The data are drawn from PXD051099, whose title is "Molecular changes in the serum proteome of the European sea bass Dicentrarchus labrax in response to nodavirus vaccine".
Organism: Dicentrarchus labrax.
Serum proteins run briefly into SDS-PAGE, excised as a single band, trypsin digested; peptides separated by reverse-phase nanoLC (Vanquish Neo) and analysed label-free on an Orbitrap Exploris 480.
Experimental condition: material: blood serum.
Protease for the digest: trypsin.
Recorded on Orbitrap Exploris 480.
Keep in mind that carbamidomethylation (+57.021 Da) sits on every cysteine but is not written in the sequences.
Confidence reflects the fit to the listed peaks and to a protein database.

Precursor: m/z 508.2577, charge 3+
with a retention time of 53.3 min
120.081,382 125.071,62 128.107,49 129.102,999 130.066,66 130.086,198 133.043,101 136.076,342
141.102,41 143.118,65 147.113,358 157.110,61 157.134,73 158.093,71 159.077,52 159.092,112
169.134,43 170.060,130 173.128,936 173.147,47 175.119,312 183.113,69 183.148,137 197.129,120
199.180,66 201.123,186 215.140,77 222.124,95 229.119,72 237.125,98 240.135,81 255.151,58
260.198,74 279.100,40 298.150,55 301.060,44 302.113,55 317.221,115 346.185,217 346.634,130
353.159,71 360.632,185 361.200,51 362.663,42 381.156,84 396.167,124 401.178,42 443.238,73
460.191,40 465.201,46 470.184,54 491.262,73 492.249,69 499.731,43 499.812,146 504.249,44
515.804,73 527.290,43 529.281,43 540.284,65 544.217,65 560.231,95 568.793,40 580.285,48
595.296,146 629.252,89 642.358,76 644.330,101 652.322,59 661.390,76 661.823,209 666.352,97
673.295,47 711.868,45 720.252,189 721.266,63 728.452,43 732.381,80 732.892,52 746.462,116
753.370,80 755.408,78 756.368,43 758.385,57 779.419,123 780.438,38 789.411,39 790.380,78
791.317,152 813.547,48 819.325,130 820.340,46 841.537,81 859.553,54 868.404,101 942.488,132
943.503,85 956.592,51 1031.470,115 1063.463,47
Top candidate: TVGEGHYISFDGLK
How sure: 99%
Competing matches: -
Modifications: none; Elemental formula: C69H103N17O22; Precursor error: +3.2 ppm; Share of listed intensity explained: 41%; Backbone bonds with an ion: 9 of 13; Observed mass: 1521.751 Da; Residues whose order the peaks leave open: T1-V2, G3-E4, S9-D11
Fragment matches:
120.081  immonium F
129.102  y1-H2O
130.086  y1-NH3
136.076  immonium Y
147.113  y1
173.128  a2
183.113  b2-H2O
201.123  b2
240.135  b3-H2O
260.198  y2
317.221  y3
381.156  int(GEGH)
540.284  y9++
568.793  y10++
661.823  y12++
666.352  y6
779.419  y7
942.488  y8